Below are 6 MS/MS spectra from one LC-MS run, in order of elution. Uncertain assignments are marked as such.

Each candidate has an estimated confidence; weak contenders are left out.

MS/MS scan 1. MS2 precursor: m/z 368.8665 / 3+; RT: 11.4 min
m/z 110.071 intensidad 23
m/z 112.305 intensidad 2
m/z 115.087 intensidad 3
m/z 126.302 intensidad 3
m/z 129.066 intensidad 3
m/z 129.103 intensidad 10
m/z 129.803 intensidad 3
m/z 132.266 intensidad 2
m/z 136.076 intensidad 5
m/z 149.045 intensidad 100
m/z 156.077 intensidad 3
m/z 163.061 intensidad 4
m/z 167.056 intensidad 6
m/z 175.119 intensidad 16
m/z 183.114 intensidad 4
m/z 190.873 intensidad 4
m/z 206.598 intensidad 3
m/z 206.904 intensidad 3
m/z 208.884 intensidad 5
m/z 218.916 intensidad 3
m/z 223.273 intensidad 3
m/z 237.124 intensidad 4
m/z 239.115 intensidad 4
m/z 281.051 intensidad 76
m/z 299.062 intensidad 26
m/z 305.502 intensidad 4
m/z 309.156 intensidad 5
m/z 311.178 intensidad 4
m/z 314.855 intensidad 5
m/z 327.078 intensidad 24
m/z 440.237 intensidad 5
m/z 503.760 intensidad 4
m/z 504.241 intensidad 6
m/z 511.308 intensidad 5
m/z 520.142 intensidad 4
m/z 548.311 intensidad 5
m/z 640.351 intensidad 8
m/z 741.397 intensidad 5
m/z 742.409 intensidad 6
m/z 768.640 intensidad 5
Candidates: no peptide assigned

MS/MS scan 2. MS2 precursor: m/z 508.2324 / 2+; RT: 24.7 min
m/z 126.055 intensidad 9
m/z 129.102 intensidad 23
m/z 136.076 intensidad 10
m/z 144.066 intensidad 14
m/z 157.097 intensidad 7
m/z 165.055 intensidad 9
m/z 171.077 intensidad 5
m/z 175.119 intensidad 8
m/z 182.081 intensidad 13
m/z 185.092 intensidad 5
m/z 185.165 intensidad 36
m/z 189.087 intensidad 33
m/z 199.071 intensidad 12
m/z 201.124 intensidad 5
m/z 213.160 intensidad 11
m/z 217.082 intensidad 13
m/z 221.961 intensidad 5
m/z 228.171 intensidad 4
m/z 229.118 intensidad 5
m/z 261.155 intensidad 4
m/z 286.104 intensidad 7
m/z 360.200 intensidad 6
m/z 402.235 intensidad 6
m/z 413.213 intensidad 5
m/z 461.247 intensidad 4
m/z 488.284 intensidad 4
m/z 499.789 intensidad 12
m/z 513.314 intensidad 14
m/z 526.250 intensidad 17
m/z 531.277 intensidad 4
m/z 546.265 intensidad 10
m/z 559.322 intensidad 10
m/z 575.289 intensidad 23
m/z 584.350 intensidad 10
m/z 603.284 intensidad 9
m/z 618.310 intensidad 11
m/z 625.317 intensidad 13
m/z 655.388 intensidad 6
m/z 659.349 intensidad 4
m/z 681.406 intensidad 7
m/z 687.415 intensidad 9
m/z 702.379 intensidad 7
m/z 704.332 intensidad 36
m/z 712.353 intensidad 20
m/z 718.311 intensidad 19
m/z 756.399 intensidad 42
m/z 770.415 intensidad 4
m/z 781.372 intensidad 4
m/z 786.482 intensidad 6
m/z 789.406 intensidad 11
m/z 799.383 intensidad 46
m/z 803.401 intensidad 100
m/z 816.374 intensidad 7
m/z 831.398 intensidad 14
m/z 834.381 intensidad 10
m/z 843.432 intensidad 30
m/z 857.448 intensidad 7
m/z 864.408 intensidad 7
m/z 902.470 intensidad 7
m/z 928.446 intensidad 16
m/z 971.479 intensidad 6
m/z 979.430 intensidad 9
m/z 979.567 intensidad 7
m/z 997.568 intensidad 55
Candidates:
#1 DTSSVKSEY (prob. 0.99)
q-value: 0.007 | Source protein: NHS-like protein 1 (NHSL1, Q5SYE7)
Fragment assignments: {"799.383": "y7", "189.087": "a2", "712.353": "y6", "526.250": "y4", "217.082": "b2", "625.317": "y5", "182.081": "y1", "199.071": "b2-H2O", "618.310": "b6", "834.381": "b8", "136.076": "Imm-Y", "286.104": "b3-H2O", "816.374": "b8-H2O", "402.235": "int. SSVK", "781.372": "y7-H2O"}

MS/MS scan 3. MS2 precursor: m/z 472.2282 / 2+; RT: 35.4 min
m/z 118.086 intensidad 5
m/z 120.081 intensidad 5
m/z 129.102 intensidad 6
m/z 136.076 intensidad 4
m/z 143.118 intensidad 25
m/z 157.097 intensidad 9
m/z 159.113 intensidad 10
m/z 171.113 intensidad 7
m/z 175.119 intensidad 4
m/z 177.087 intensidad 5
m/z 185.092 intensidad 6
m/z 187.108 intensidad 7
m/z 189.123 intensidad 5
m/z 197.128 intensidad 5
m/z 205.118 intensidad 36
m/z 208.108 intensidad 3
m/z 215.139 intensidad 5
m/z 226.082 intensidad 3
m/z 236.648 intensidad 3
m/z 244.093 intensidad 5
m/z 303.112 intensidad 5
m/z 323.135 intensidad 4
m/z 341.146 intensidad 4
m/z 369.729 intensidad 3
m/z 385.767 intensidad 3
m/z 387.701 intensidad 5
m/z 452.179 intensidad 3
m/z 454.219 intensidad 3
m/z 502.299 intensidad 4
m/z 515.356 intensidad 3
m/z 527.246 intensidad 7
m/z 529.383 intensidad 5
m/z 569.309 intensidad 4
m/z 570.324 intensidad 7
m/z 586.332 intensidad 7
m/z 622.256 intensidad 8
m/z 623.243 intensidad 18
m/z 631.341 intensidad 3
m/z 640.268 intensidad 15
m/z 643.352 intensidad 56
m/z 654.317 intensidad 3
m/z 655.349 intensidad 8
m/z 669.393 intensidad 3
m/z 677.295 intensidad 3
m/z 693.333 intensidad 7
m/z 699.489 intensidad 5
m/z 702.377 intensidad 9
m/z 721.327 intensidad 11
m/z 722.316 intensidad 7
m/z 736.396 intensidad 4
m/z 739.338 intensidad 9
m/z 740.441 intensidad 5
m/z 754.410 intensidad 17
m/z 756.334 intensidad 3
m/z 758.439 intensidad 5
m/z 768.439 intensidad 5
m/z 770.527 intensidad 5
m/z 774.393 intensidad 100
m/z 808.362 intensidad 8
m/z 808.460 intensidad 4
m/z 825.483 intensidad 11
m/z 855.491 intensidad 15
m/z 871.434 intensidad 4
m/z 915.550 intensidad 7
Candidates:
#1 QPNENGVSV (prob. 0.85)
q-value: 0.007 | Source protein: Ensconsin (MAP7, Q14244)
Fragment assignments: {"205.118": "y2", "623.243": "b6-NH3", "640.268": "b6", "721.327": "b7-H2O", "739.338": "b7", "808.362": "b8-H2O", "622.256": "b6-H2O", "187.108": "y2-H2O", "722.316": "b7-NH3", "118.086": "y1", "323.135": "b3-NH3", "341.146": "int. PNE", "452.179": "b4-NH3", "208.108": "b2-H2O"}
Looks chimeric with: SPNEVKVVA (2+, m/z 471.77): b2 185.092, y2 189.123, y5 515.356, b5 527.246, b7 754.410, y7 758.439, y8 855.491

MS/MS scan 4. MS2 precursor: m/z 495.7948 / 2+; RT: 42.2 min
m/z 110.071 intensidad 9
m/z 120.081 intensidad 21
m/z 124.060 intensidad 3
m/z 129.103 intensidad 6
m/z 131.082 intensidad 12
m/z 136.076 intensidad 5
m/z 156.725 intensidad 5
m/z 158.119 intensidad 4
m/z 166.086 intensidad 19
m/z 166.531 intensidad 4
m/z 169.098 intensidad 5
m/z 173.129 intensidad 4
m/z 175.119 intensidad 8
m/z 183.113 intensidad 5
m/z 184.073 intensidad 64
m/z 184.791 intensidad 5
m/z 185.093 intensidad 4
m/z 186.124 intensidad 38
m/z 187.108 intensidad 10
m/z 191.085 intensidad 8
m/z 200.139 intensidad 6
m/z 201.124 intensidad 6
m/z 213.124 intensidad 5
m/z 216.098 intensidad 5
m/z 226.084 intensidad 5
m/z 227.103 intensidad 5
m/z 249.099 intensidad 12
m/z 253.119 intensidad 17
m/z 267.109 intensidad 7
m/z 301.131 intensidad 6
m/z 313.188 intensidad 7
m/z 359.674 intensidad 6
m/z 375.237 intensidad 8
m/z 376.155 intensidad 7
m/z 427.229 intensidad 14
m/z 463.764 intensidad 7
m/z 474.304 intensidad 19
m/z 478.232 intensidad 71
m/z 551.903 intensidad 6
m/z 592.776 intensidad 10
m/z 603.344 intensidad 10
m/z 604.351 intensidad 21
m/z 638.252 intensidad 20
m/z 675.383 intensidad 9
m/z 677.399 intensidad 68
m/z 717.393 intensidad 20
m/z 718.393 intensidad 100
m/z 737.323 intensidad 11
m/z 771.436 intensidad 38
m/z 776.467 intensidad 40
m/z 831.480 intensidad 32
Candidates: unknown

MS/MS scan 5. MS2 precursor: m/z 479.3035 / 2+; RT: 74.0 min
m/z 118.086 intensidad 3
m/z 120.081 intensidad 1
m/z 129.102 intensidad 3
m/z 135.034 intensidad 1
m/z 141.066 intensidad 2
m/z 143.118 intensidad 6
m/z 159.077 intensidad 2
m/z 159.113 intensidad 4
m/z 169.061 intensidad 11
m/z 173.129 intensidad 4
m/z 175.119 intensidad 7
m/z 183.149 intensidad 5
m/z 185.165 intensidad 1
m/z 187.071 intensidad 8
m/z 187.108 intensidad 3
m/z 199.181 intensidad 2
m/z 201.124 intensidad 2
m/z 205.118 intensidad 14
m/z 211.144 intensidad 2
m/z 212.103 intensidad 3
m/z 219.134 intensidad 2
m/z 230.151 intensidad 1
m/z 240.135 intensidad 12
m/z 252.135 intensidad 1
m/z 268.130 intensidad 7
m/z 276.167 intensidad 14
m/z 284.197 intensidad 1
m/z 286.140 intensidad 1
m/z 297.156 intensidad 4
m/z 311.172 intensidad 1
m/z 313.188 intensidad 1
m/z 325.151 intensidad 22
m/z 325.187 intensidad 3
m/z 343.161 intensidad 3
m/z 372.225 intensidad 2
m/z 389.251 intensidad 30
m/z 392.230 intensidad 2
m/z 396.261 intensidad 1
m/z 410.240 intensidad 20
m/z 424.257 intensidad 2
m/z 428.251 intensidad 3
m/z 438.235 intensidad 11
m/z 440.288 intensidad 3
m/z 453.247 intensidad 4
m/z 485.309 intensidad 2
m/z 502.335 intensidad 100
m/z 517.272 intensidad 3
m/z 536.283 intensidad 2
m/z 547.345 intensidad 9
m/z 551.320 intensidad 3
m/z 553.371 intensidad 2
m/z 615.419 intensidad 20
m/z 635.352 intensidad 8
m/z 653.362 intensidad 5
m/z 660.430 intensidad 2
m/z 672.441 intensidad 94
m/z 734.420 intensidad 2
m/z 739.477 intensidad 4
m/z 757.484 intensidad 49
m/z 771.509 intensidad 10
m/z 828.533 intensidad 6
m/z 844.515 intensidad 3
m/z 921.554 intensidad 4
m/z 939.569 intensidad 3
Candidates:
#1 LSPITKLSV (prob. 0.98)
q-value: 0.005 | Source protein: Nuclear pore complex protein Nup133 (NUP133, Q8WUM0)
Fragment assignments: {"757.484": "y7", "205.118": "y2", "547.345": "y5", "173.129": "a2", "739.477": "y7-H2O", "844.515": "y8", "187.108": "y2-H2O", "118.086": "y1", "660.430": "y6", "201.124": "b2"}
Looks chimeric with: EGVGILLTR (2+, m/z 479.29): y1 175.119, b2 187.071, y2 276.167, b3 286.140, b4 343.161, y3 389.251, y4 502.335, y5 615.419, y6 672.441, y7 771.509, y8 828.533

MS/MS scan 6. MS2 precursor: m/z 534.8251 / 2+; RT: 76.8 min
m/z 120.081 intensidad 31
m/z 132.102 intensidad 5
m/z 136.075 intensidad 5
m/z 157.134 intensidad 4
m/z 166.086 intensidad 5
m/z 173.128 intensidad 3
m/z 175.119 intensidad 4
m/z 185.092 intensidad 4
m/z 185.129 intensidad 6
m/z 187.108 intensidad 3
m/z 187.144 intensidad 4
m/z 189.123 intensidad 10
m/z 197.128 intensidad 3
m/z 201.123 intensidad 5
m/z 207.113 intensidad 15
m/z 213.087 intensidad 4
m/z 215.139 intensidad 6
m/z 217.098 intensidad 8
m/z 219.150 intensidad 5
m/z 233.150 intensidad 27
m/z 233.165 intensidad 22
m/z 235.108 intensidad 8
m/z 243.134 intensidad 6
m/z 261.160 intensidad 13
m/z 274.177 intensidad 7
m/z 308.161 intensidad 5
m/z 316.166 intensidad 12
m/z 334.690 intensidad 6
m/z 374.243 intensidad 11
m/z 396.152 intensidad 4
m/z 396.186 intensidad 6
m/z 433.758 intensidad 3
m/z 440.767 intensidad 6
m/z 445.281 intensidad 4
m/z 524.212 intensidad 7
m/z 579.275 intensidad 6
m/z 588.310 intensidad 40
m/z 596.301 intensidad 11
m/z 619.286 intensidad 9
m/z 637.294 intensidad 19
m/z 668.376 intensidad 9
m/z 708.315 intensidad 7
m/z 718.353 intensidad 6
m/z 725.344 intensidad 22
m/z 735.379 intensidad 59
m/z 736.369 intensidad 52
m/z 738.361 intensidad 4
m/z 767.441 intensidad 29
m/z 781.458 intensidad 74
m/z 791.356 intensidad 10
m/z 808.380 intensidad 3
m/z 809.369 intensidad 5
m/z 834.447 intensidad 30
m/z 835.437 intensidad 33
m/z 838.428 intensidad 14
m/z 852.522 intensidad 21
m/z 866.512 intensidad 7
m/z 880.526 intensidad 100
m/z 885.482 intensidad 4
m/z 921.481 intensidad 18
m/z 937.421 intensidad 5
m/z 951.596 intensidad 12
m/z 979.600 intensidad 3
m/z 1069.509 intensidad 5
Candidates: not identified

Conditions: The sample is from Homo sapiens. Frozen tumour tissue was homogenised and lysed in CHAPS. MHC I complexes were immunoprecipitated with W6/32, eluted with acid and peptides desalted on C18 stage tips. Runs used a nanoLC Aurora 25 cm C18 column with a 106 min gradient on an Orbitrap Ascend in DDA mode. Recorded for this sample: material: primary tumor tissue (colon); clinical group: colorectal adenocarcinoma; extract: HLA class I peptides (W6/32 immunoprecipitation). Was there a digestion step? No, the peptides were measured without protease treatment. Spectra were acquired on Orbitrap Ascend.